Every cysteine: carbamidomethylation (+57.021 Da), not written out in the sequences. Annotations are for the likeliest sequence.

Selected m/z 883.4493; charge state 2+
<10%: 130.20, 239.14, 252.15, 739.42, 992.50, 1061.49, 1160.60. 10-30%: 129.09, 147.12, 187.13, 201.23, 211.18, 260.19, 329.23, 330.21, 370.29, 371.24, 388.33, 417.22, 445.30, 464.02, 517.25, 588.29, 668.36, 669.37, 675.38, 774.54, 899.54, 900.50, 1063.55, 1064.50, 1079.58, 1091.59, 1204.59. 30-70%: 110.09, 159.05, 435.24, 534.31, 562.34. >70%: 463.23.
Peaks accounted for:
ion	m/z
Imm-H	110.09
y1-H2O+	129.09
y1+	147.12
y2+	260.19
y3-H2O+	370.29
y3-NH3+	371.24
y3+	388.33
a4+	435.24
b4-H2O+ or y8++	445.30
b4+	463.23
y4+	517.25
a5+	534.31
b5+	562.34
y5+	588.29
b6+	675.38
y7+	774.54
b9+	992.50
b10-H2O+	1061.49
b10+	1079.58
y10+	1091.59
b11-H2O+	1160.60
y11+	1204.59
Proposed sequence: (-17.03)-QLTHVLSDDSVAEQLK 99%
Chemical formula: C76H124N20O28; Monoisotopic mass: 1764.8894 Da; Precursor error: -3.0 ppm; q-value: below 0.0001; Order not fixed by the main ion series: Q1-H4, S7-D9

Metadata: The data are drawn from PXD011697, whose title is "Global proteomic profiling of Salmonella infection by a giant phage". Sample conditions: organism: Salmonella enterica serovar Typhimurium; material: cells; medium: M9CA medium with glucose. The protease here was trypsin. The mass spectrometer used for acquisition was Orbitrap Fusion Lumos. Low-resolution MS/MS; allow 0.5 m/z on fragment masses.